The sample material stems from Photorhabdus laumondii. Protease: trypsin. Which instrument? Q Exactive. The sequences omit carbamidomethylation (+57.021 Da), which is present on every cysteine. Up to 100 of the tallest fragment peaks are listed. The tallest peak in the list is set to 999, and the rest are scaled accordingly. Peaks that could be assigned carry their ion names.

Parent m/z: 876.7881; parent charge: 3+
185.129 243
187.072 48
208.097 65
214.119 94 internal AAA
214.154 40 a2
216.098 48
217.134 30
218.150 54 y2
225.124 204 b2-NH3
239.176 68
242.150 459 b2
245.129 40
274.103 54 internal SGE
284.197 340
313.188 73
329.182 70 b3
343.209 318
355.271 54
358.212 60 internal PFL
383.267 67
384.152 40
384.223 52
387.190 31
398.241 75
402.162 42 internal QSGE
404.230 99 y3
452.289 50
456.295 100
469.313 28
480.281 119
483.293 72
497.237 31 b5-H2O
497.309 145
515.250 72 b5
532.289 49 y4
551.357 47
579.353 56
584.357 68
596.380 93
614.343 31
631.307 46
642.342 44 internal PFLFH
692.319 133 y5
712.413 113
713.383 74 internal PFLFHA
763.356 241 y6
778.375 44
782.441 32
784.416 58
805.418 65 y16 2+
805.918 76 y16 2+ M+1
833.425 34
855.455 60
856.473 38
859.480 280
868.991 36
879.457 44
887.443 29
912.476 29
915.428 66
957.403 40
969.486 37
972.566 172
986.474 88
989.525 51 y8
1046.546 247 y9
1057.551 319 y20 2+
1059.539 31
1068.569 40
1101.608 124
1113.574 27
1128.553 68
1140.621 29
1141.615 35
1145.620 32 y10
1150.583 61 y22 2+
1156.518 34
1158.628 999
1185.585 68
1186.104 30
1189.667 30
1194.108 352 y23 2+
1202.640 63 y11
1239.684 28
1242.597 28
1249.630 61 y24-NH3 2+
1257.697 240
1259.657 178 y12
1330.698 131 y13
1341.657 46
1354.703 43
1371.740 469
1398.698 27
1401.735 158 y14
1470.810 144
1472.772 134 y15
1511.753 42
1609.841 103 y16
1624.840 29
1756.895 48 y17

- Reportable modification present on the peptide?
  No modification to report.

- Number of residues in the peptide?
  A total of 25 residues.

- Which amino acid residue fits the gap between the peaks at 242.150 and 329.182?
  For a gap of 87.032, the match is serine (S), with residue mass 87.032.

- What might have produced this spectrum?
  * IQSGEPFLFHAAAGGVGLIACQWAK [secure, 99%]
Likely also present: IAVVNVGEIFQQLPAR, charge 2, m/z 877.50; its peaks: b2 185.13, b3 284.20, y3 343.21, b4 383.27, y4 456.30, b5 497.31, y5 584.36, b6 596.38, y6 712.41, b8 782.44, y7 859.48, y8 972.57, y9 1101.61, y10 1158.63, y11 1257.70, y12 1371.74, y13 1470.81